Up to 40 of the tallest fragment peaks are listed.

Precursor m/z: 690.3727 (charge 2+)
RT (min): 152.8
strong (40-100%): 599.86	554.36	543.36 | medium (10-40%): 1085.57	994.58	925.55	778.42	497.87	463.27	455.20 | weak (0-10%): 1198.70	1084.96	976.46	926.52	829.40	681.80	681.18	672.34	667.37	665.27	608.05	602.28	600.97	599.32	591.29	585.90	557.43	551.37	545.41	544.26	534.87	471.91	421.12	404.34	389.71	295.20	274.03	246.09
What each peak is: y2 at 295.20 | y3 at 455.20 | y4 at 602.28 | y6 at 829.40 | y7 at 976.46 | b1 at 404.34 | b2 at 551.37 | b3 at 665.27 | b4 at 778.42 | b5 at 925.55 | b6 at 1085.57 | b7 at 1198.70 | b5 M+1 at 926.52
Rank 1: [TMTpro]-VFNLFC[Carbamidomethyl]LY
Reliability: 99%
Calculated mass: 1378.7280 Da
Matched intensity: 27%
Backbone bonds with an ion: 7 of 7
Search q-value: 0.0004
Species: Mus musculus
Precursor neutral mass: 1378.731 Da
Termini: one end was not made by the enzyme

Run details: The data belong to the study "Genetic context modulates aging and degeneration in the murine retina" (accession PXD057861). The biological source of the sample is Mus musculus. Half retinas extracted in methanol:acetonitrile:water, protein pellets resolubilized, reduced, alkylated, trypsin digested, C18 cleaned, TMTpro 16-plex labelled with pooled carrier; nanoLC 180 min on Orbitrap Eclipse with FAIMS, SPS MS3 real-time search, positive mode. Proteins were proteolysed with trypsin. Data were collected with CID fragmentation on Orbitrap Eclipse. The fragment scans are low resolution (about ±0.5 m/z).